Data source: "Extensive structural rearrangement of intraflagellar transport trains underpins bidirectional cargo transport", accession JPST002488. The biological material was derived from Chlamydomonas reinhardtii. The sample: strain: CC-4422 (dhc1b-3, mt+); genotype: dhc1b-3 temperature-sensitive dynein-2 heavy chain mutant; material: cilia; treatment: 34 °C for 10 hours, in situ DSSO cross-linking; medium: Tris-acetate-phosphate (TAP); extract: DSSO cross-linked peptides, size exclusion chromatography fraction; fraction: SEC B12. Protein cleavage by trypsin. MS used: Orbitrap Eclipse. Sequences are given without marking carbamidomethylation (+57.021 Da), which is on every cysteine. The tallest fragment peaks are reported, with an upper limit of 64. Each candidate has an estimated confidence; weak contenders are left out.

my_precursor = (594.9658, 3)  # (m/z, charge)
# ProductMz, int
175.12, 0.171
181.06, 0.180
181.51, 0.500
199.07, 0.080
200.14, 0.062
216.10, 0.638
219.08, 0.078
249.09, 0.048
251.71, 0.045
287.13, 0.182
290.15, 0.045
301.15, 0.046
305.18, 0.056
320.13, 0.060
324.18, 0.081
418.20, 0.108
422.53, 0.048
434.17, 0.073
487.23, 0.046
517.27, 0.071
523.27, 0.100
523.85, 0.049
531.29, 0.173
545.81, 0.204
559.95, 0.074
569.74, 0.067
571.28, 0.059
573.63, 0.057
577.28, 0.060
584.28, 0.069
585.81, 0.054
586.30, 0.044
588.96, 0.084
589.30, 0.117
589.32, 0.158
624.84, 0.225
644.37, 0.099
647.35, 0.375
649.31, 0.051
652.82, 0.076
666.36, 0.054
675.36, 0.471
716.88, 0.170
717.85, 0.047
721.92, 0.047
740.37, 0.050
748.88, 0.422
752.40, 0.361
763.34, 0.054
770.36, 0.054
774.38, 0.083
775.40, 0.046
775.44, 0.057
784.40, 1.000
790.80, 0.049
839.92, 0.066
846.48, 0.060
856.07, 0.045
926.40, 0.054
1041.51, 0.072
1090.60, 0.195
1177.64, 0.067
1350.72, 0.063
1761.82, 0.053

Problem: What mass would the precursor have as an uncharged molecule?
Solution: With 1.00728 as the proton mass, (m/z − 1.00728) × 3 = 1781.876 Da.

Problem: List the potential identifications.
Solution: SQAM(+15.99)TASPFAKPFIDR
Estimated confidence: high

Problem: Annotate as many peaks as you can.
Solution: 175.12 y1 +R, 290.15 y2 +D, 647.35 y5 +PFI, 324.18 y5 2+, 775.44 y6 +K, 846.48 y7 +A, 1090.60 y9 +PF, 545.81 y9 2+, 1177.64 y10 +S, 589.32 y10 2+, 624.84 y11 2+ +A, 675.36 y12 2+ +T, 748.88 y13 2+ +M(+15.99), 784.40 y14 2+ +A, 523.27 y14 3+, 216.10 b2 +SQ, 287.13 b3 +A, 434.17 b4 +M(+15.99), 666.36 y12-H2O 2+, 716.88 y13-CH4SO 2+, 740.37 y13-NH3 2+, 752.40 y14-CH4SO 2+, 775.40 y14-H2O 2+, 839.92 y15-NH3 2+, 199.07 b2-NH3, 573.63 precursor-CH4SO 3+, 588.96 precursor-H2O 3+, 589.30 precursor-NH3 3+, 200.14 internal AK, 219.08 internal AM(+15.99), 249.09 internal M(+15.99)T, 320.13 internal AM(+15.99)T